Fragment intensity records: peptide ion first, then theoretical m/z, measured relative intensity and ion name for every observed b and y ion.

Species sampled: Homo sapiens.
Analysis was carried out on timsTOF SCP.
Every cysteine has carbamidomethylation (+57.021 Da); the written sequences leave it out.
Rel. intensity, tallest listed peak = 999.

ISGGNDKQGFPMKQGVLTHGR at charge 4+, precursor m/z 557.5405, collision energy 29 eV
292.169 <599> y(5)(2+); 369.199 <617> y(3); 370.214 <495> y(7)(2+)
470.247 <799> y(4); 498.291 <599> y(9)(2+); 563.811 <452> y(10)(2+)
583.331 <825> y(5); 612.338 <634> y(11)(2+); 682.399 <87> y(6)
685.872 <599> y(12)(2+); 714.382 <573> y(13)(2+); 739.421 <999> y(7)
778.412 <252> y(14)(2+); 857.411 <382> b(9); 867.480 <565> y(8)
879.454 <547> b(17)(2+); 899.973 <78> y(16)(2+); 995.574 <330> y(9)
1004.480 <200> b(10); 1126.615 <400> y(10)

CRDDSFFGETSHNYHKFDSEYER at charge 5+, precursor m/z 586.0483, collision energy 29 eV
304.162 <999> y(2); 317.139 <564> b(2); 432.166 <694> b(3)
464.685 <777> b(7)(2+); 467.225 <611> y(3); 547.193 <823> b(4)
596.267 <453> y(4); 605.778 <564> y(9)(2+); 634.225 <647> b(5)
683.299 <527> y(5); 744.331 <500> y(11)(2+); 781.293 <647> b(6)
798.326 <305> y(6); 906.900 <583> y(14)(2+); 945.395 <509> y(7)

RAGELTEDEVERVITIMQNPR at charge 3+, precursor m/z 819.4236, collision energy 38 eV
228.146 <518> b(2); 272.172 <555> y(2); 386.215 <900> y(3)
414.210 <814> b(4); 514.273 <542> y(4); 550.765 <629> b(10)(2+)
614.353 <851> y(10)(2+); 628.341 <999> b(6); 645.314 <950> y(5)
678.874 <493> y(11)(2+); 693.336 <469> b(12)(2+); 728.409 <839> y(12)(2+)
757.384 <629> b(7); 758.398 <456> y(6); 792.930 <826> y(13)(2+)
850.443 <530> y(14)(2+); 859.445 <567> y(7); 872.411 <654> b(8)
906.479 <617> b(16)(2+); 914.965 <481> y(15)(2+); 965.489 <555> y(16)(2+)
971.999 <629> b(17)(2+); 972.530 <604> y(8); 1001.453 <395> b(9)
1071.598 <148> y(9); 1100.522 <271> b(10); 1229.564 <629> b(11)

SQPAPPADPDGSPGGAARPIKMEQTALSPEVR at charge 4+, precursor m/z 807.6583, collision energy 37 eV
384.188 <999> b(4); 500.283 <672> y(4); 587.315 <861> y(5)
771.436 <947> y(7); 872.484 <448> y(8); 1000.542 <362> y(9)
1054.568 <792> y(20)(2+)

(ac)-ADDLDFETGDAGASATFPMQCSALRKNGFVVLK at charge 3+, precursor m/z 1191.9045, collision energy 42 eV
344.109 <999> b(3); 359.265 <131> y(3); 457.193 <776> b(4)
572.220 <605> b(5); 605.402 <592> y(5); 719.288 <539> b(6)
848.331 <592> b(7); 949.379 <565> b(8); 1006.400 <118> b(9)
1191.625 <552> y(22)(2+)

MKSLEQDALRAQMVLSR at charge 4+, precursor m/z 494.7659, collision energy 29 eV
262.151 <627> y(2); 347.175 <648> b(3); 375.235 <946> y(3)
460.259 <521> b(4); 474.303 <372> y(4); 480.774 <808> y(8)(2+)
537.316 <797> y(9)(2+); 572.835 <563> y(10)(2+); 605.344 <223> y(5)
630.348 <659> y(11)(2+); 686.356 <680> b(12)(2+); 694.377 <999> y(12)(2+)
804.440 <393> y(7)

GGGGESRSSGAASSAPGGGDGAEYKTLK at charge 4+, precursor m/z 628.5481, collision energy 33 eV
260.197 <226> y(2); 388.170 <267> b(9)(2+); 445.168 <129> b(6)
452.199 <557> b(11)(2+); 487.718 <230> b(12)(2+); 598.301 <235> y(12)(2+)
646.828 <999> y(13)(2+); 652.403 <235> y(5); 682.346 <198> y(14)(2+)
775.333 <138> b(9); 781.445 <189> y(6); 832.354 <124> b(10)
903.391 <276> b(11); 909.504 <101> y(8); 930.391 <41> b(23)(2+)
974.429 <226> b(12); 1138.574 <285> y(11); 1195.595 <189> y(12)

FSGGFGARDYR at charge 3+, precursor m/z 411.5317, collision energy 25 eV
338.182 <999> y(2); 369.188 <258> y(6)(2+); 442.722 <192> y(7)(2+)
453.209 <128> y(3); 471.233 <192> y(8)(2+); 499.744 <325> y(9)(2+)
543.260 <501> y(10)(2+)

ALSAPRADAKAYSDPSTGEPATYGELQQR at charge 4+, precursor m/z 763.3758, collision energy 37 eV
303.178 <322> y(2); 365.696 <664> y(6)(2+); 431.236 <622> y(3)
447.227 <637> y(7)(2+); 491.277 <643> b(10)(2+); 497.751 <595> y(8)(2+)
544.320 <698> y(4); 581.796 <931> y(10)(2+); 596.352 <164> b(6)
667.389 <335> b(7); 673.363 <431> y(5); 674.828 <616> y(12)(2+)
709.357 <410> b(14)(2+); 730.384 <835> y(6); 782.416 <732> b(8)
801.400 <479> b(16)(2+); 851.923 <472> b(17)(2+); 853.453 <356> b(9)
880.434 <581> b(18)(2+); 893.448 <137> y(7); 944.955 <999> b(19)(2+)
981.548 <581> b(10); 994.495 <513> y(8); 1052.585 <212> b(11)
1065.532 <383> y(9); 1162.585 <349> y(10); 1192.554 <349> y(22)(2+)

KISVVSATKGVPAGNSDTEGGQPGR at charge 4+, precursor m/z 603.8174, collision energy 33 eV
232.140 <166> y(2); 286.151 <239> y(6)(2+); 329.193 <799> y(3)
329.218 <31> b(3); 350.672 <115> y(7)(2+); 428.287 <180> b(4)
457.252 <107> y(4); 486.298 <259> b(10)(2+); 514.273 <290> y(5)
527.355 <417> b(5); 535.832 <194> b(11)(2+); 571.295 <999> y(6)
584.358 <175> b(12)(2+); 614.387 <175> b(6); 619.877 <265> b(13)(2+)
623.276 <76> y(13)(2+); 648.388 <270> b(14)(2+); 685.424 <186> b(7)
700.337 <220> y(7); 705.409 <408> b(15)(2+); 748.925 <155> b(16)(2+)
786.472 <129> b(8); 801.385 <228> y(8); 806.439 <146> b(17)(2+)
914.567 <79> b(9); 916.412 <107> y(9); 1003.444 <135> y(10)
1070.657 <197> b(11)